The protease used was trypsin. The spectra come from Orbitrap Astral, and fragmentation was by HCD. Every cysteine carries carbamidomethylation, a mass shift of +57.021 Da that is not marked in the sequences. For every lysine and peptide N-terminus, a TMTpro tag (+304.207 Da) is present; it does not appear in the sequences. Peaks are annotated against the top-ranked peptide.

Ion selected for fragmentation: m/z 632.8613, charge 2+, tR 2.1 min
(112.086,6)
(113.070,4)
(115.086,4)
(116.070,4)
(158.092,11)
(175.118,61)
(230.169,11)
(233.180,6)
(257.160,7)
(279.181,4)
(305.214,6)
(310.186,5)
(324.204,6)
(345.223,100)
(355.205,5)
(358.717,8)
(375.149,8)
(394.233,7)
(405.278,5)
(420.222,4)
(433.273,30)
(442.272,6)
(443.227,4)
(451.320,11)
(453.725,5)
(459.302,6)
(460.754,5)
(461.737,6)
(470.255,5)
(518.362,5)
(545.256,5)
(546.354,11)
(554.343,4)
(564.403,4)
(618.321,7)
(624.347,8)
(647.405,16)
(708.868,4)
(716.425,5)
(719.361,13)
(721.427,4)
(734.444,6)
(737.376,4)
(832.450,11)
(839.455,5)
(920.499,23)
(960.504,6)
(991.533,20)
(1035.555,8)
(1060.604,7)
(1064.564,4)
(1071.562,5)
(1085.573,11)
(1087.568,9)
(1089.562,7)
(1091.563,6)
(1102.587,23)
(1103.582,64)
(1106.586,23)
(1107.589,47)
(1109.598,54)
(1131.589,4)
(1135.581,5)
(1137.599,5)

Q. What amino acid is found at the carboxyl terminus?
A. Arginine, symbol R.

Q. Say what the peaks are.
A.
m/z 175.118: y1+ +R
m/z 345.223: y3+ +AV
m/z 618.321: y6+ +SAD
m/z 719.361: y7+ +T
m/z 832.450: y8+ +I
m/z 433.273: b1+ +Q
m/z 546.354: b2+ +I
m/z 647.405: b3+ +T
m/z 734.444: b4+ +S
m/z 920.499: b6+ +AD
m/z 991.533: b7+ +A
m/z 158.092: y1-NH3+
m/z 257.160: y2-NH3+
m/z 443.227: y4-NH3+
m/z 716.425: b4-H2O+
m/z 405.278: a1+
m/z 518.362: a2+
m/z 624.347: p-NH3++
m/z 375.149: TSAD internal
m/z 112.086: R-NH3 immonium
m/z 305.214: cleaved tag

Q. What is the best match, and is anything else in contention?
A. QITSADAVR
Confidence: confident, 99%

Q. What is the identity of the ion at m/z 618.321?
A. The m/z 618.321 peak is y6+, meaning the last 6 residues (SADAVR), charge 1+.

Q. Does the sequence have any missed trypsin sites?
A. No missed sites.

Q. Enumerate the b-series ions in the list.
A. b1, b2, b3, b4, b6 and b7.

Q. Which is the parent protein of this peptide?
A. Echinoderm microtubule-associated protein-like 2 (EML2, O95834), residues 540 to 548.